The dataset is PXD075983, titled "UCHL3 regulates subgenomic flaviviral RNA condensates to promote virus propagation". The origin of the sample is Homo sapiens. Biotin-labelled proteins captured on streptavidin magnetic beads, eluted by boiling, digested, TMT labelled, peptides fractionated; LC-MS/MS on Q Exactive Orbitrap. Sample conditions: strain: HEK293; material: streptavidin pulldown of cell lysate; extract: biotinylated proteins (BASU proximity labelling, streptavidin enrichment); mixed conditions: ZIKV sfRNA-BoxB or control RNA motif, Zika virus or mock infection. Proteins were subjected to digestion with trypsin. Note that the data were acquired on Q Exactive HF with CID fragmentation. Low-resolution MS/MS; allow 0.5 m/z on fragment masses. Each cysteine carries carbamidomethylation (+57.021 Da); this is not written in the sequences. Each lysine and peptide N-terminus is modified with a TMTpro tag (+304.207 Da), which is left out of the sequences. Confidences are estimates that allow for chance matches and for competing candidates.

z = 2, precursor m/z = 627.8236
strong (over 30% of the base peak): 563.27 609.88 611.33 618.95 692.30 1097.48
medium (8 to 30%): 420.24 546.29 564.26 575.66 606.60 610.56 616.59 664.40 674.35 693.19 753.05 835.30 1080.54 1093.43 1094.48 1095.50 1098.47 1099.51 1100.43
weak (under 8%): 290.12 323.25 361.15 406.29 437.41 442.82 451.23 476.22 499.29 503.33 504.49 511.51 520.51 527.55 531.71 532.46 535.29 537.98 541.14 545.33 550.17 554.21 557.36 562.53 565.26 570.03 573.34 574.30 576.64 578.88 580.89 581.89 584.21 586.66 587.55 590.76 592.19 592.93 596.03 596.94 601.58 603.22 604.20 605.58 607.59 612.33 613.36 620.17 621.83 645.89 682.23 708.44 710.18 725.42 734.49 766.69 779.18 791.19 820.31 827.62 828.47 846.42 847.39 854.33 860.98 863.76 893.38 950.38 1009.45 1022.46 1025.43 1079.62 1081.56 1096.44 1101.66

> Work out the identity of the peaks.
563.27,y5 or b3
692.30,y6
618.95,p-18^2+
1080.54,b8
546.29,b3-17 or y5-17
693.19,y6 isotope
674.35,b4-18
1009.45,b7
846.42,b6
1081.56,b8 isotope
476.22,b2
893.38,y8
535.29,a3
847.39,b6 isotope

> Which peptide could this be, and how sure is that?
GNSEPGYAR
Est. probability: 98%

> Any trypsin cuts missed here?
Missed cleavages: none.

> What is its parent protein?
Transcription regulator protein BACH1 (BACH1, O14867), residues 686 to 694.